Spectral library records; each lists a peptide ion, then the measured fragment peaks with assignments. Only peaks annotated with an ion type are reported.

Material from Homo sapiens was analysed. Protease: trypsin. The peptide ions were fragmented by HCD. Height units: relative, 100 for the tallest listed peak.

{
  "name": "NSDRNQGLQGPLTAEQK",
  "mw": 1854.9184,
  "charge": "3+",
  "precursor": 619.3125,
  "ions": [[101.071, 27, "immonium Q"], [102.055, 14, "immonium E"], [129.102, 100, "y1-H2O"], [130.086, 18, "y1-NH3"], [147.113, 18, "y1"], [257.160, 10, "y2-H2O"], [258.144, 12, "y2-NH3"], [275.170, 10, "y2"], [386.203, 6, "y3-H2O"], [473.214, 5, "b4"], [475.251, 10, "y4"], [576.301, 22, "y5"], [744.338, 5, "a7"], [772.332, 36, "b7"], [786.430, 16, "y7"], [843.456, 25, "y8"], [857.418, 23, "a8"], [885.415, 21, "b8"], [954.485, 14, "y9-NH3"]]
}
P(correct): 99%